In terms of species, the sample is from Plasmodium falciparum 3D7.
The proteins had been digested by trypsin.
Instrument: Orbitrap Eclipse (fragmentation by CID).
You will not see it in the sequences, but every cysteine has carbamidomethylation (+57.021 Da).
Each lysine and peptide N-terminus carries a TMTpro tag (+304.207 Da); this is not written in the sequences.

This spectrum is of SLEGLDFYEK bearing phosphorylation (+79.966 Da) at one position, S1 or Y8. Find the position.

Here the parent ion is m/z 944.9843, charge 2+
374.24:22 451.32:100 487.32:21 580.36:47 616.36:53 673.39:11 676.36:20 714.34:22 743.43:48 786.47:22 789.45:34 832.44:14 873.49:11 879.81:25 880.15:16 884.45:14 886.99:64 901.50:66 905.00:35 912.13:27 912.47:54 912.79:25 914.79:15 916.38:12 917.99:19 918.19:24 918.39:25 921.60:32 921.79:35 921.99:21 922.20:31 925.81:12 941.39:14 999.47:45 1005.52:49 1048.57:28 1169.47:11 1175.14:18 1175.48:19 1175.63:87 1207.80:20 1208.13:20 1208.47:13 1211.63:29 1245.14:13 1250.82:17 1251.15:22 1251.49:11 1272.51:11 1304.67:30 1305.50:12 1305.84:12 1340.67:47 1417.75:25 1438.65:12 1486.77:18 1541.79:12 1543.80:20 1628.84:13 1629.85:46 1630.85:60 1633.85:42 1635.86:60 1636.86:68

S1 is the modified position, so the peptide reads S[+79.9663]LEGLDFYEK. y3 at 743.43, y5 at 1005.52 and y7 at 1175.63 will fit S1 but will not fit Y8.

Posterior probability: 0.99
Marked peaks: 451.32: y1, 1175.63: y7, 901.50: b6-H3PO4, 616.36: b3-H3PO4, 1005.52: y5, 743.43: y3, 1340.67: b9-H3PO4, 580.36: y2, 999.47: b6, 1304.67: y8, 1211.63: b8-H3PO4, 1048.57: b7-H3PO4, 1417.75: y9, 786.47: b5-H3PO4, 714.34: b3, 487.32: b2-H3PO4, 884.45: b5, 1438.65: b9, 673.39: b4-H3PO4